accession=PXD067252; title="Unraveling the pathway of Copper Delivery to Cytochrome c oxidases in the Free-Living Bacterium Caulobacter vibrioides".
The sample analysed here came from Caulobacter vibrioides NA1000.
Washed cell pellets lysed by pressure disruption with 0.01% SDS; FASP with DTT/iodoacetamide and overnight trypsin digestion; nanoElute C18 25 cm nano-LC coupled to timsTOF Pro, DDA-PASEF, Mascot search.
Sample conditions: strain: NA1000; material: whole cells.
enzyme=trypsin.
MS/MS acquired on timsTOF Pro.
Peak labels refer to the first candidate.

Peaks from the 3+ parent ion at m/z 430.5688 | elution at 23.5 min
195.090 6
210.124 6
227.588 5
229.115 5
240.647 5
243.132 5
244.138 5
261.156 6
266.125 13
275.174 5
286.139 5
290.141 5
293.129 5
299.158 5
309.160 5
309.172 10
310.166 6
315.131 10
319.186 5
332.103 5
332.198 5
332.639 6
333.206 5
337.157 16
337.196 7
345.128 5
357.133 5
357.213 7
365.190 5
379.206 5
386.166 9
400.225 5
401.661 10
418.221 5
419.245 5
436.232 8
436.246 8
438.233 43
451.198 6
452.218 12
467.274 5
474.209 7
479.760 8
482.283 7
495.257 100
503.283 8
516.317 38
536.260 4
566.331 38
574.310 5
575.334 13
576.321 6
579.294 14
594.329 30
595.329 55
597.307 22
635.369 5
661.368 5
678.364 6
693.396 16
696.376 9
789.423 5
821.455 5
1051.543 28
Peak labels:
- 261.156: y2
- 332.198: y3
- 597.307: y6
- 299.158: y6 2+
- 696.376: y7
- 438.233: b4
- 495.257: b5
- 594.329: b6
- 693.396: b7
- 821.455: b9
- 479.760: b10 2+
- 452.218: y4-NH3
- 418.221: y9-NH3 2+
- 210.124: b2-H2O
- 576.321: b6-H2O
- 566.331: a6
- 266.125: int(AGH)
First choice: QVLD[Dehydrated]GVVAGHANK (more likely than not)